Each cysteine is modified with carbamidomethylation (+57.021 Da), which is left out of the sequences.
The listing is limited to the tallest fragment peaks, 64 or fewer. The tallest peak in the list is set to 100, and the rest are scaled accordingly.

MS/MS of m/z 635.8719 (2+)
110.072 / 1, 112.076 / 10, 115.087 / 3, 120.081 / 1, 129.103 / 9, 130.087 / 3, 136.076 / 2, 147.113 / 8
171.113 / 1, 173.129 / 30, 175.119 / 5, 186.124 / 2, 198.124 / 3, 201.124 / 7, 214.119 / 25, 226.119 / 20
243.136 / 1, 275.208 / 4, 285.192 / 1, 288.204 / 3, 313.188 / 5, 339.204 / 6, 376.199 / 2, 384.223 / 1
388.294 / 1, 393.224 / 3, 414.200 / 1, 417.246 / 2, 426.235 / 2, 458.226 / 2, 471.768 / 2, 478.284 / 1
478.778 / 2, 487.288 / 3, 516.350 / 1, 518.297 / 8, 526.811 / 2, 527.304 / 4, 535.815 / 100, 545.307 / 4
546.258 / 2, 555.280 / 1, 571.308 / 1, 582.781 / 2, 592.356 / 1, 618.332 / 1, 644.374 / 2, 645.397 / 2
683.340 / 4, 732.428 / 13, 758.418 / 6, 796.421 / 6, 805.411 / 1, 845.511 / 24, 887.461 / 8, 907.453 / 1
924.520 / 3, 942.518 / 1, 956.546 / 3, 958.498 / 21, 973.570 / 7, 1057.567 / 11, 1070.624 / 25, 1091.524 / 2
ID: SLPQLSEQIKK (0.99)
Modifications: none | Monoisotopic mass: 1269.7293 Da | Precursor error: -0.0 ppm | Explained intensity: 66% | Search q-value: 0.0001 | Protein: Myxovirus (Influenza virus) resistance G isoform X1 (mxg, A0A8M3APM4) | Organism: Danio rerio | Precursor neutral mass: 1269.729 Da
Ion assignments: 129.103 y1-H2O, 130.087 y1-NH3, 147.113 y1, 173.129 a2, 198.124 int(PQ-CO), 201.124 b2, 226.119 int(PQ), 275.208 y2, 339.204 int(LPQ), 388.294 y3, 426.235 b4, 458.226 int(QLSE), 478.284 y8-H2O^2+, 478.778 y8-NH3^2+, 487.288 y8^2+, 516.350 y4, 526.811 y9-H2O^2+, 527.304 y9-NH3^2+, 535.815 y9^2+, 555.280 int(PQLSE), 592.356 y10^2+, 645.397 y5, 683.340 int(PQLSEQ), 732.428 y6, 845.511 y7, 956.546 y8-NH3, 973.570 y8, 1070.624 y9

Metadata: Organism(s): Danio rerio. The sample: material: gastrointestinal tract. Peptides were produced with trypsin as the protease. How were the spectra acquired? On Q Exactive HF, using HCD.